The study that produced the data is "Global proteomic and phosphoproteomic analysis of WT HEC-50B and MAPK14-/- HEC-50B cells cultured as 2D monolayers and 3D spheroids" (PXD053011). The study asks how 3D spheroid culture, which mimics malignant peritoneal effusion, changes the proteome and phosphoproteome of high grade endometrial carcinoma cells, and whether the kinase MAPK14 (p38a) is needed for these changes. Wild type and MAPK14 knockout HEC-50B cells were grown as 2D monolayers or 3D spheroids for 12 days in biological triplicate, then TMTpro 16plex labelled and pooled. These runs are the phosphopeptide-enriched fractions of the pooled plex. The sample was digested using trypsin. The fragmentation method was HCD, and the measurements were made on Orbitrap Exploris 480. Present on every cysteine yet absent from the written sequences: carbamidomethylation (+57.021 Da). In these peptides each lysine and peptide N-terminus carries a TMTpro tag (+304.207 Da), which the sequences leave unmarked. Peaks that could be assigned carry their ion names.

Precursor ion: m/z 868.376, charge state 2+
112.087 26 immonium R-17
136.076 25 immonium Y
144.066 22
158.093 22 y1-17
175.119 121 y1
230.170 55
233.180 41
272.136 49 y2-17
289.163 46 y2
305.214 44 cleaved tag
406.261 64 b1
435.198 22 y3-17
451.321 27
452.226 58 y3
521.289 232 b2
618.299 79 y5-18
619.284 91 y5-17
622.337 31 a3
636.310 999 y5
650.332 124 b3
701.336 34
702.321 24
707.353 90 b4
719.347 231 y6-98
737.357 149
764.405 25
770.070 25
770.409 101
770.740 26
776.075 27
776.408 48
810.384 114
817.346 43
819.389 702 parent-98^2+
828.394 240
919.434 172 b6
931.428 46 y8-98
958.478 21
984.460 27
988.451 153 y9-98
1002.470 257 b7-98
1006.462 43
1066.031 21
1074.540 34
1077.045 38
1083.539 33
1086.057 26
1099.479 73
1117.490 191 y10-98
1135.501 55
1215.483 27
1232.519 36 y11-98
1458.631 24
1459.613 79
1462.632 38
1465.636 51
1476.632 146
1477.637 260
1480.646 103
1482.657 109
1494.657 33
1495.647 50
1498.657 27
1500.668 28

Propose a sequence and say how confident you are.
TDEGPDT(ph)PSYNR, probability 99%

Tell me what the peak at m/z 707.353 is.
m/z 707.353 is identified as b4, representing the first 4 residues (TDEG), charge 1+.

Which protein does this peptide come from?
Centrosomal protein of 170 kDa (CEP170, Q5SW79), residues 914 to 925.

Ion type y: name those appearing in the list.
y1, y2, y3 and y5.